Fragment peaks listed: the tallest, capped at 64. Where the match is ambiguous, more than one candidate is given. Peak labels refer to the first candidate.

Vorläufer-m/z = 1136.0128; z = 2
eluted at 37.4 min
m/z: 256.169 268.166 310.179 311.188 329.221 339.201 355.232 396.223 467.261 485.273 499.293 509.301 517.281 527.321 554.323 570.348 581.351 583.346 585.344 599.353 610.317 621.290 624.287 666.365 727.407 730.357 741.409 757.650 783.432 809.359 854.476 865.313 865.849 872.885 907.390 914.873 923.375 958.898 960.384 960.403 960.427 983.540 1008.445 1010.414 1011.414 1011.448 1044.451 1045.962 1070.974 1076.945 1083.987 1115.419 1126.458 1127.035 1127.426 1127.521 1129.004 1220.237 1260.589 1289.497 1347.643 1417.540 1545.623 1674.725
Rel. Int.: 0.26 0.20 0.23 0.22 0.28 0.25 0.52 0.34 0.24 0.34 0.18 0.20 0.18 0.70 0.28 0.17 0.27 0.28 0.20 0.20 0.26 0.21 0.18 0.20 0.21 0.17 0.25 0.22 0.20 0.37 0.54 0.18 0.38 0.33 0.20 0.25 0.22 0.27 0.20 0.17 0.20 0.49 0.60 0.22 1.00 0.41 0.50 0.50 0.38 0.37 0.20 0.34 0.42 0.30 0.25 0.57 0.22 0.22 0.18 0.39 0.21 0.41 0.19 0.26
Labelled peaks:
y2+: 310.179
y4+: 621.290
y6+: 809.359
y8+: 1011.414
y9+: 1126.458
y10+: 1289.497
y12+: 1545.623
y15++: 923.375
y16++: 958.898
y17++: 1008.445
b3+: 256.169
b4+: 355.232
b6+: 527.321
b9+: 854.476
b13+: 1347.643
y15-NH3++: 914.873
y19-NH3++: 1070.974
b6-H2O+: 509.301
precursor-H2O++: 1127.035
precursor-NH3++: 1127.521
Candidate: IAAVATAQQQYDSDTSC(pam)HYK 90%
Formula: C96H147N27O35S
Theoretical neutral mass: 2270.0274 Da
Precursor mass error: -7.2 ppm
Intensity explained: 40%
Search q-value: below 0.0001
Protein match: Probable E3 ubiquitin-protein ligase HECTD4 (HECTD4, Q9Y4D8)
Protein positions: 2192-2211
Observed mass: 2270.011 Da
Residues the ladder does not order: I1-A3, A7-Q8, T15-S16, C17-H18, Y19-K20

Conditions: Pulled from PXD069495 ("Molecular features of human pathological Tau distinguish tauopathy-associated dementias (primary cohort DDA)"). The sample derives from Homo sapiens. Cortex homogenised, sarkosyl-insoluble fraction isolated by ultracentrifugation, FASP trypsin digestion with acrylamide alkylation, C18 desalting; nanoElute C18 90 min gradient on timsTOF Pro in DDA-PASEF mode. Experimental condition: material: cerebral cortex; clinical group: chronic traumatic encephalopathy; extract: sarkosyl-insoluble fraction. Digestion protease: trypsin. Measured on timsTOF Pro.